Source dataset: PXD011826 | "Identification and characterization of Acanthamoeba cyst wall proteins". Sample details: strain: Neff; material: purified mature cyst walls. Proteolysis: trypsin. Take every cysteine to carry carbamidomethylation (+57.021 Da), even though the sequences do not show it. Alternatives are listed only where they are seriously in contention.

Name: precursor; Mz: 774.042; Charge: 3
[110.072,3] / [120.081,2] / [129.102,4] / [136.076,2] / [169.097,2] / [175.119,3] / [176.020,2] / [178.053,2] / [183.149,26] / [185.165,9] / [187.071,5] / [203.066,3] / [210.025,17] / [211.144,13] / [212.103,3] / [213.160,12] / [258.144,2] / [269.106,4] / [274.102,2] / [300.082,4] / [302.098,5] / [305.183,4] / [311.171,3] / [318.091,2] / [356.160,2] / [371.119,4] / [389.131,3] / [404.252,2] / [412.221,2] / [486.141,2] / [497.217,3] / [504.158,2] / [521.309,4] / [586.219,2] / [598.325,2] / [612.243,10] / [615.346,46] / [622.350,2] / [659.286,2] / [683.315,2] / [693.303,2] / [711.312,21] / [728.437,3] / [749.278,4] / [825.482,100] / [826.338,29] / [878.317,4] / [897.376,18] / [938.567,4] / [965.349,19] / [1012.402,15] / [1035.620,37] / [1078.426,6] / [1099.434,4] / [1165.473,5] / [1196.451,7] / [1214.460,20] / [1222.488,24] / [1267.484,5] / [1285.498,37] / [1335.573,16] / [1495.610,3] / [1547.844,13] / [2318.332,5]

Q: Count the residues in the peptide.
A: 22 residues in total.

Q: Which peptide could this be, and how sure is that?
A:
#1 HMLDDVDADSDAPIPLPNVTGK 99%

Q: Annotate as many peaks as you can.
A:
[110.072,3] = H immonium / [120.081,2] = ? / [129.102,4] = y1-H2O / [136.076,2] = ? / [169.097,2] = internal-AP / [175.119,3] = ? / [176.020,2] = ? / [178.053,2] = ? / [183.149,26] = internal-PI-CO / [185.165,9] = ? / [187.071,5] = internal-DA / [203.066,3] = internal-DS / [210.025,17] = ? / [211.144,13] = internal-PI / [212.103,3] = internal-PN / [213.160,12] = ? / [258.144,2] = internal-VTG / [269.106,4] = b2 / [274.102,2] = internal-ADS / [300.082,4] = internal-DSD-H2O / [302.098,5] = internal-DAD / [305.183,4] = y3 / [311.171,3] = internal-PNV / [318.091,2] = internal-DSD / [356.160,2] = b6++ / [371.119,4] = ? / [389.131,3] = internal-DADS / [404.252,2] = y4 / [412.221,2] = internal-PNVT / [486.141,2] = ? / [497.217,3] = b4 / [504.158,2] = ? / [521.309,4] = internal-PLPNV / [586.219,2] = ? / [598.325,2] = y6-NH3 / [612.243,10] = b5 / [615.346,46] = y6 / [622.350,2] = ? / [659.286,2] = ? / [683.315,2] = a6 / [693.303,2] = b6-H2O / [711.312,21] = b6 / [728.437,3] = ? / [749.278,4] = ? / [825.482,100] = y8 / [826.338,29] = b7 / [878.317,4] = ? / [897.376,18] = b8 / [938.567,4] = y9 / [965.349,19] = ? / [1012.402,15] = b9 / [1035.620,37] = y10 / [1078.426,6] = ? / [1099.434,4] = b10 / [1165.473,5] = ? / [1196.451,7] = b11-H2O / [1214.460,20] = b11 / [1222.488,24] = ? / [1267.484,5] = b12-H2O / [1285.498,37] = b12 / [1335.573,16] = ? / [1495.610,3] = ? / [1547.844,13] = ? / [2318.332,5] = ?

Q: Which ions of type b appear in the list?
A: b2, b4, b5, b6, b7, b8, b9, b10, b11 and b12.

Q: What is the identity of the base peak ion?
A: m/z 825.482 is y8: the last 8 residues (PLPNVTGK), charge 1+.